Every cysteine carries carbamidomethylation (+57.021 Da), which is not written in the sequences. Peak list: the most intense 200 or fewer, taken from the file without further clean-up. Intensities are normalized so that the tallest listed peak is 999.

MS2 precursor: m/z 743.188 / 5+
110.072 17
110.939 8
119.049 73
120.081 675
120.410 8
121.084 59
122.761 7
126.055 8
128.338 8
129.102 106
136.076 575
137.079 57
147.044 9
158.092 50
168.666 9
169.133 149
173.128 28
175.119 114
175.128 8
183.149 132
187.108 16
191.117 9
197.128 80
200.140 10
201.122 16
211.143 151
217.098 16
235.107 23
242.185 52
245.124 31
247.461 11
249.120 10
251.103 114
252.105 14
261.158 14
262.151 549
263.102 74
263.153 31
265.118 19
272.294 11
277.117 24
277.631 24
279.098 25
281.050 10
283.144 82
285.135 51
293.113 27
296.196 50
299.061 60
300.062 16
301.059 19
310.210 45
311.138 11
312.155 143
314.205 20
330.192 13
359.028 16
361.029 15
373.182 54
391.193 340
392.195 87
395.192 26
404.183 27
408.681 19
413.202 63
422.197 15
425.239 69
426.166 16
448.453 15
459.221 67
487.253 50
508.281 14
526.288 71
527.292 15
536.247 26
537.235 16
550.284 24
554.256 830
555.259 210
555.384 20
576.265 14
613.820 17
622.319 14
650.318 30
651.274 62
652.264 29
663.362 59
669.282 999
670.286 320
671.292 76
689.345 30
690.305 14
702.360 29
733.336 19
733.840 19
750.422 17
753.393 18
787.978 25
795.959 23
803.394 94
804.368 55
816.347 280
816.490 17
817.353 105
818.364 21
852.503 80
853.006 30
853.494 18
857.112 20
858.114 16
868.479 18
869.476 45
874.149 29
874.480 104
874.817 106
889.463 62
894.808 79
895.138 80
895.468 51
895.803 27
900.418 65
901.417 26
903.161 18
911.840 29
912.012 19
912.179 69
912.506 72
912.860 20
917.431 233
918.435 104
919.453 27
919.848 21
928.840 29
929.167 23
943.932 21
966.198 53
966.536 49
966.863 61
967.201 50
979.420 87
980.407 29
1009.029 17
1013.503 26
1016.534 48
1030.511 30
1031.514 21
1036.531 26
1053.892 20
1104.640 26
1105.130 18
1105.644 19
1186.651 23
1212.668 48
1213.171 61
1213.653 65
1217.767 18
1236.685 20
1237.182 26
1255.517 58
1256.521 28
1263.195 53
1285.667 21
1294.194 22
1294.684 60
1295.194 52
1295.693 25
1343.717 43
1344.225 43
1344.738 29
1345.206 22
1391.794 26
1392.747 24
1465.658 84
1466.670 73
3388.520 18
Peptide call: IPVDTYNNILTVLKLKHFHPLFEYFDYESR
Assignment confidence: almost certain, 99%
Mods: none
Calculated mass: 3710.9137 Da
Bonds covered: 20 of 29
From protein: Vacuolar protein sorting-associated protein 35 (VPS35, Q96QK1)
Organism: Homo sapiens
Observed mass: 3710.904 Da
Peak identities: 110.072 is Imm-H | 120.081 is Imm-F | 121.084 is Imm-F M+1 | 136.076 is Imm-Y | 137.079 is Imm-Y M+1 | 158.092 is y1-NH3 | 169.133 is int(PV-CO) | 173.128 is int(TV-CO) | 175.119 is y1 | 183.149 is a2 | 197.128 is int(PV) | 201.122 is int(TV) | 211.143 is b2 | 235.107 is int(FD-CO) | 242.185 is int(LK) | 245.124 is y2-NH3 | 251.103 is int(DY-CO) | 252.105 is int(DY-CO) M+1 | 261.158 is int(LF) | 262.151 is y2 | 263.102 is int(FD) | 263.153 is y2 M+1 | 265.118 is int(TY) | 277.117 is int(FE) | 277.631 is y4^2 | 279.098 is int(DY) | 283.144 is int(YF-CO) | 285.135 is int(HF) | 293.113 is int(EY) | 296.196 is int(LTV-H2O) | 310.210 is b3 | 311.138 is int(YF) | 312.155 is int(PVD) | 314.205 is int(LTV) | 373.182 is y3-H2O | 391.193 is y3 | 392.195 is y3 M+1 | 408.681 is y6^2 | 413.202 is int(PVDT) | 425.239 is b4 | 426.166 is int(YFD) | 487.253 is int(PLFE) | 508.281 is b5-H2O | 526.288 is b5 | 527.292 is b5 M+1 | 536.247 is y4-H2O | 537.235 is y4-NH3 | 550.284 is int(KHFH) | 554.256 is y4 | 555.259 is y4 M+1 | 576.265 is int(PVDTY) | 650.318 is int(PLFEY) | 651.274 is y5-H2O | 652.264 is y5-NH3 | 669.282 is y5 | 670.286 is y5 M+1 | 671.292 is y5 M+2 | 689.345 is b6 | 690.305 is int(PVDTYN) | 733.336 is y11^2 | 733.840 is y11^2 M+1 | 803.394 is b7 | 816.347 is y6 | 817.353 is y6 M+1 | 857.112 is y20^3 | 894.808 is y21^3 | 895.138 is y21^3 M+1 | 895.468 is y21^3 M+2 | 895.803 is y21^3 M+3 | 900.418 is b8-NH3 | 901.417 is b8-NH3 M+1 | 911.840 is b23^3 | 912.179 is b23^3 M+1 | 912.506 is b23^3 M+2 | 917.431 is b8 | 918.435 is b8 M+1 | 943.932 is y14^2 | 966.198 is b24^3 | 966.536 is b24^3 M+1 | 966.863 is b24^3 M+2 | 967.201 is b24^3 M+3 | 979.420 is y7 | 1013.503 is b9-NH3 | 1030.511 is b9 | 1031.514 is b9 M+1 | 1255.517 is y9 | 1256.521 is y9 M+1 | 1343.717 is b12 | 1465.658 is y11 | 1466.670 is y11 M+1

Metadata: The analysed material came from Homo sapiens. Proteolysis was carried out with trypsin. Acquired with HCD fragmentation.